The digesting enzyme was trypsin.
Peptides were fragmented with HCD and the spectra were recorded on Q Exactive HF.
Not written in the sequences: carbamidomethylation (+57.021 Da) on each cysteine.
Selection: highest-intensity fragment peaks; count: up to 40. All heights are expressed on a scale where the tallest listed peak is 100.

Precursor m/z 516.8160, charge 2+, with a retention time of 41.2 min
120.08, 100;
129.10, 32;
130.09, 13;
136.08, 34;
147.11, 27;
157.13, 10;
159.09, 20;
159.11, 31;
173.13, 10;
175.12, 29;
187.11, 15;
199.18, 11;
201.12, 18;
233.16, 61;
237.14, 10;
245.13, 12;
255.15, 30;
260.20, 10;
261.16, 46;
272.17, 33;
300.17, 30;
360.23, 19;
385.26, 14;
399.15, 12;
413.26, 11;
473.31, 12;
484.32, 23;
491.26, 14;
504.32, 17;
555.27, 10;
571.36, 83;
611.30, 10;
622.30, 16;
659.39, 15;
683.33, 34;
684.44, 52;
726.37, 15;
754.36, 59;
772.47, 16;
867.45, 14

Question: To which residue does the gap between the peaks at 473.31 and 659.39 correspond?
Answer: Peak-to-peak difference 186.08; matches tryptophan (W), residue mass 186.08.

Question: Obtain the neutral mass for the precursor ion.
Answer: Take the m/z, subtract 1.00728, multiply what remains by 2, and you get 1031.617 Da.

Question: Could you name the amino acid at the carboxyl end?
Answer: Lysine, written K.

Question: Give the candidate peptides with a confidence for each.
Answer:
- IFLWIVNK: 99%

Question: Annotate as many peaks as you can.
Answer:
y1 +K	147.11
y3 +VN	360.23
y4 +I	473.31
y5 +W	659.39
b2 +IF	261.16
b6	772.47
y1-H2O	129.10
y1-NH3	130.09
a2	233.16
LWI internal	413.26
imm. F	120.08
imm. W	159.09
Probable second peptide in the scan: VHGGGFAGAILSVIPR (3+, m/z 517.63): y1 175.12, b2 237.14, y2 272.17, y3 385.26, y4 484.32, b6 555.27, y5 571.36, b8 683.33, y6 684.44, b9 754.36, b10 867.45